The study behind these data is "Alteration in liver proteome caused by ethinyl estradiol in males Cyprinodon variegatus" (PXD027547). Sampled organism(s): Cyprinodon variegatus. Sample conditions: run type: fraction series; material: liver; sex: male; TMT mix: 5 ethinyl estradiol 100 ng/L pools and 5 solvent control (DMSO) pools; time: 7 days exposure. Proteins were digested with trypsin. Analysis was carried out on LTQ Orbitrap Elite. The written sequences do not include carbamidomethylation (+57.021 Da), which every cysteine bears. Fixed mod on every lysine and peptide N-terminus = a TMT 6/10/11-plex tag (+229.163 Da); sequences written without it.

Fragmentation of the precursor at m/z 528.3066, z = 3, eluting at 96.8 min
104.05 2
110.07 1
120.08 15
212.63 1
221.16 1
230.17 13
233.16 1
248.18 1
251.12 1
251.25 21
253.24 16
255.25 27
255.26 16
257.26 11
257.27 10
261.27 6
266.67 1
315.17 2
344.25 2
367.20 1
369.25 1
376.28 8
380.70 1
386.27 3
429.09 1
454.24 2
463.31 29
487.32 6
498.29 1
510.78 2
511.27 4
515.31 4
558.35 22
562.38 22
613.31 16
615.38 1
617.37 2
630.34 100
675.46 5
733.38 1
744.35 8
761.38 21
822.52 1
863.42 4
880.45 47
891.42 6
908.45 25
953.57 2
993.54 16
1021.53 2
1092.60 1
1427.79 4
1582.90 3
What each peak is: 376.28 is y1 +K | 463.31 is y2 +S | 562.38 is y3 +V | 675.46 is y4 +I | 822.52 is y5 +F | 953.57 is y6 +M | 386.27 is b1 +R | 515.31 is b2 +E | 630.34 is b3 +D | 761.38 is b4 +M | 908.45 is b5 +F | 1021.53 is b6 +I | 511.27 is b6²⁺ | 498.29 is b2-NH3 | 613.31 is b3-NH3 | 744.35 is b4-NH3 | 891.42 is b5-NH3 | 487.32 is a2 | 733.38 is a4 | 880.45 is a5 | 993.54 is a6 | 1582.90 is p | 104.05 is imm. M | 120.08 is imm. F | 230.17 is tag ion
Sequence: REDMFIVSK, probability 0.99
PTMs: only the fixed ones
Monoisotopic mass: 1581.8954 Da
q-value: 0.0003